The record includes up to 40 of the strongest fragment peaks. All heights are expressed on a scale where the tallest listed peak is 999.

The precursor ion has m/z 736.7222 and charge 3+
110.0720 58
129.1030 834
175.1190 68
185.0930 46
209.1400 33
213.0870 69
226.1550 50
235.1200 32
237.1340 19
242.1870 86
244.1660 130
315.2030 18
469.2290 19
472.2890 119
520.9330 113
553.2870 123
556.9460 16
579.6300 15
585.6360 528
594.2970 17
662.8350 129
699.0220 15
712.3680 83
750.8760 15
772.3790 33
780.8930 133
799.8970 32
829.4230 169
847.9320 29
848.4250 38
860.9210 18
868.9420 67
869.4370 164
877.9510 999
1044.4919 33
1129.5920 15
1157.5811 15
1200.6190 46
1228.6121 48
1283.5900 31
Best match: LKPDPPHVHTAEREEPLSR
Estimated confidence: almost certain
PTMs: none | Molecular formula: C96H154N30O30 | Precursor mass error: +0.0 ppm | Share of listed intensity explained: 52% | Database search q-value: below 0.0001 | Protein match: Pyruvate decarboxylase (cfp, P33287) | Location: 353-371 | Protein's organism: Neurospora crassa | Precursor neutral mass: 2207.145 Da | Order not fixed by the main ion series: L1-K2, P3-D4, T10-E15, P16-S18
Explained peaks: 110.07 is immonium H, 175.12 is y1+, 185.09 is int PD-CO, 209.14 is int HV-CO, 213.09 is int PD, 226.16 is int KP, 235.12 is int PH, 237.13 is int HV, 242.19 is b2+, 469.23 is int EEPL, 472.29 is y4+, 553.29 is b10-NH3++, 594.30 is y10++, 662.84 is y11++, 712.37 is y12++, 772.38 is y13-NH3++, 780.89 is y13++, 829.42 is y14++, 868.94 is b15++, 877.95 is y15++

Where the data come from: The sample was taken from Neurospora crassa. Sample details: strain: FGSC 2489; genotype: wild type; medium: Vogel's salts, pre-grown on 2% sucrose; treatment: D-galacturonic acid + L-rhamnose; dose: 1 mM each; time: 2 minute. Protein digestion was performed with trypsin. The instrument in this experiment was Q Exactive.